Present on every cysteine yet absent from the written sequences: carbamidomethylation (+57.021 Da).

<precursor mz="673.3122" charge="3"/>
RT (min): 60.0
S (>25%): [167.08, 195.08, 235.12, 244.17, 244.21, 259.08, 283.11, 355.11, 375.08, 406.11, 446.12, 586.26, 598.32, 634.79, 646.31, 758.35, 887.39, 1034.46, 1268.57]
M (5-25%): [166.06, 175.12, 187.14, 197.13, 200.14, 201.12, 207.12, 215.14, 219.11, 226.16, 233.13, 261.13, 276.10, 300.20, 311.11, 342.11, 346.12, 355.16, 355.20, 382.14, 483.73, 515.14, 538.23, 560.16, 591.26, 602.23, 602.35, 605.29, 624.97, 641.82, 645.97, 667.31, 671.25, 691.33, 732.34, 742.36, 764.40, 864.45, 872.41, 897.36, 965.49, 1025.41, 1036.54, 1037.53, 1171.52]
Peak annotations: 244.17 -> y2 +PK; 598.32 -> y5 +PEQ; 758.35 -> y6 +C; 887.39 -> y7 +E; 1034.46 -> y8 +F; 1171.52 -> y9 +H; 586.26 -> y9^2; 1268.57 -> y10 +P; 634.79 -> y10^2; 691.33 -> y11^2 +I; 276.10 -> b2 +QM(ox); 226.16 -> y2-H2O; 355.20 -> y3-NH3; 259.08 -> b2-NH3; 406.11 -> b3-NH3; 732.34 -> b6-H2O; 483.73 -> b8-H2O^2; 667.31 -> prec-H2O^3; 187.14 -> int(LT-CO); 197.13 -> int(LT-H2O); 207.12 -> int(PH-CO); 215.14 -> int(LT); 233.13 -> int(M(ox)L-CO); 235.12 -> int(PH); 261.13 -> int(M(ox)L); 355.16 -> int(PEQ)
Putative peptide: QM(ox)M(ox)LTIPHFECPEQPK
Probability: 0.99
Other candidates: none
Modified residues: oxidation on M2 and oxidation on M3; Calculated monoisotopic mass: 2016.9107 Da; Cleavages seen: 9 of 15; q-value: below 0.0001; Neutral mass: 2016.915 Da

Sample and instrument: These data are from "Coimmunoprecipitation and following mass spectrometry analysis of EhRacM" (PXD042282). The sample under study is from Entamoeba histolytica HM-1:IMSS. Sample details: strain: HM-1:IMSS; material: trophozoites; genotype: HA-EhRacM overexpression; treatment: DSP crosslinking; medium: BIS medium; extract: anti-HA co-immunoprecipitation eluate. The digest was prepared with trypsin. Source instrument: Orbitrap Fusion Lumos.